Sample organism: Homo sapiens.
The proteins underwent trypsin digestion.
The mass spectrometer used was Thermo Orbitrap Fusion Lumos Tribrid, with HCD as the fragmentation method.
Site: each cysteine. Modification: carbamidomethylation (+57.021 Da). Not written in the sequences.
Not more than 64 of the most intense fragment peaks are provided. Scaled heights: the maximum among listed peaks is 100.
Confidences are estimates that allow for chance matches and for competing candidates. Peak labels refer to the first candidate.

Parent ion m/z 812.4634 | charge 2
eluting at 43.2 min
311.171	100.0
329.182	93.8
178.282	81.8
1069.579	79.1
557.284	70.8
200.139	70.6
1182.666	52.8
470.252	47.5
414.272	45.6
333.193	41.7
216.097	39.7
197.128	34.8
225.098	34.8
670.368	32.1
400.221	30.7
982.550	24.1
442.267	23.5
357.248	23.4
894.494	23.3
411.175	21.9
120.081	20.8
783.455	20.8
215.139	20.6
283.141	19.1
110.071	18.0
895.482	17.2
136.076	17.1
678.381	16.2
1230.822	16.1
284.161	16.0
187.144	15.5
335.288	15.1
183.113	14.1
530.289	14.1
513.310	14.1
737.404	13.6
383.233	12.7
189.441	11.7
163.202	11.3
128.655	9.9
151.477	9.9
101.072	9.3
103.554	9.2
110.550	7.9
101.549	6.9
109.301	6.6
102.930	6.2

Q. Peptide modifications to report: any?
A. Nope.

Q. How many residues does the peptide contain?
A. The peptide has 14 residues.

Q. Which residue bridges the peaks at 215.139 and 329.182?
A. Between the peaks lies a gap of 114.043, matching asparagine (N), for which the residue mass is 114.043.

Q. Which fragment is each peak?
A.
| m/z | ion |
|---|---|
| 333.193 | y2 |
| 470.252 | y3 |
| 557.284 | y4 |
| 670.368 | y5 |
| 783.455 | y6 |
| 982.550 | y8 |
| 1069.579 | y9 |
| 1182.666 | y10 |
| 215.139 | b2 |
| 329.182 | b3 |
| 442.267 | b4 |
| 197.128 | b2-H2O |
| 311.171 | b3-H2O |
| 187.144 | a2 |
| 414.272 | a4 |
| 216.097 | internal-TN |
| 225.098 | internal-SH |
| 400.221 | internal-LSAQ |
| 411.175 | internal-SHW |
| 101.072 | immonium Q |
| 110.071 | immonium H |

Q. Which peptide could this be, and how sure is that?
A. LTNILSAQLISHWK
Certainty: confident

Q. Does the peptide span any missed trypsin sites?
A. Zero missed sites.